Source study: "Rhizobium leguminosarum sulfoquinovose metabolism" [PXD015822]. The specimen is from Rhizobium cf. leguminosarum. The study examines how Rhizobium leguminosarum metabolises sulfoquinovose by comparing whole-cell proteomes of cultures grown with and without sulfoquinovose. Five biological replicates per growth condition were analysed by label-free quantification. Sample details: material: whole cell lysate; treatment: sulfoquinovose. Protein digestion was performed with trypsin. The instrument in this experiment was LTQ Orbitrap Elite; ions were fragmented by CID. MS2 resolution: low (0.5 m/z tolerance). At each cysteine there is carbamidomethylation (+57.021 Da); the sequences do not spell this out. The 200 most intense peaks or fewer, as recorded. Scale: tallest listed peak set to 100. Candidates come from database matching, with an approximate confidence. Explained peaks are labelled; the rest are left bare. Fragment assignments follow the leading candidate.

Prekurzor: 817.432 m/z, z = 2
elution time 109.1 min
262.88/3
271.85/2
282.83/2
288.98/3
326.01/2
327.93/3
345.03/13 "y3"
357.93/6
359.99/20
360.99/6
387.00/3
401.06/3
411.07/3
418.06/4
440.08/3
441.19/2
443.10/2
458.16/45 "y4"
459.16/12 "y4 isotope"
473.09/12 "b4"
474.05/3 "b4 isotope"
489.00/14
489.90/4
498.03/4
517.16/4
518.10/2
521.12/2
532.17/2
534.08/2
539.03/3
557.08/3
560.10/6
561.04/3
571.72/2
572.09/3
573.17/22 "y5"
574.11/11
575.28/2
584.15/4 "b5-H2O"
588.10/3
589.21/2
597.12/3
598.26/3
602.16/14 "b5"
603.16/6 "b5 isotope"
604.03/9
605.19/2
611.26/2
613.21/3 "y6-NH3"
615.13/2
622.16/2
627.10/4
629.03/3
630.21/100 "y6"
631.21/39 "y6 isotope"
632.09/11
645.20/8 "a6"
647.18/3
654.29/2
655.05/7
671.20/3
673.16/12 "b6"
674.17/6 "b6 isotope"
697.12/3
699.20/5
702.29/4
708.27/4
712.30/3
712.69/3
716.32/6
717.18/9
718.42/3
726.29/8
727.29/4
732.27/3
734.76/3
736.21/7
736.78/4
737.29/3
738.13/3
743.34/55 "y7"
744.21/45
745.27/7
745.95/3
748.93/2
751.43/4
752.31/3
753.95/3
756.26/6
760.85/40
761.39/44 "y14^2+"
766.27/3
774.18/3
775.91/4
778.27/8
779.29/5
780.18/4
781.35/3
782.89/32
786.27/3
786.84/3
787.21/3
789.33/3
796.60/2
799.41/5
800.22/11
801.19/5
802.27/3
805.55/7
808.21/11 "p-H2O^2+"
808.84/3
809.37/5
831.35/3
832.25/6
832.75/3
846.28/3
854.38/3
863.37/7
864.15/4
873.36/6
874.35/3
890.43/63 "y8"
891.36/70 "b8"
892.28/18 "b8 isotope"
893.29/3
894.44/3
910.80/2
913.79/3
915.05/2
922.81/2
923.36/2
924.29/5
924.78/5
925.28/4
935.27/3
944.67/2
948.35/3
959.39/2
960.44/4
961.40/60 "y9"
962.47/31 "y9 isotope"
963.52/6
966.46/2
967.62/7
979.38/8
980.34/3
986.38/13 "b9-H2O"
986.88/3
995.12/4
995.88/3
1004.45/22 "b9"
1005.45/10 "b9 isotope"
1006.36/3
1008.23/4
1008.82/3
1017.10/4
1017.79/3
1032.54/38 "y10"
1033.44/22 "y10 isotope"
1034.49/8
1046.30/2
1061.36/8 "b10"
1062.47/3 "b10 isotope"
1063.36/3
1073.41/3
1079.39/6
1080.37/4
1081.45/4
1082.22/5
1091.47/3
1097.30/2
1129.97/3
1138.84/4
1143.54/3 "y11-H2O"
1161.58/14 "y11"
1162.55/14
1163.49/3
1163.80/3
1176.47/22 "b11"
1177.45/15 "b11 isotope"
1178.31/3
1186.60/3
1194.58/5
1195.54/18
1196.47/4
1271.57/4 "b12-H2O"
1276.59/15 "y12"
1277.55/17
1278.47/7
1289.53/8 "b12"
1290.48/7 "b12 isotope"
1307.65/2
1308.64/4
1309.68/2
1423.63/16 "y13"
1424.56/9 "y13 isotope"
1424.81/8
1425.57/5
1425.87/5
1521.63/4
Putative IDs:
#1 LPFDEAAFLGDIGLR (confidence 0.99)
Modifications: none
Elemental formula: C76H116N18O22
Bond coverage: 12 of 14
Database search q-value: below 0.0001
Source protein: Dipeptidase (HLI17_10785, A0A7Y2R3P6)
Protein positions: 276-290
Residues whose order the peaks leave open: G13-R15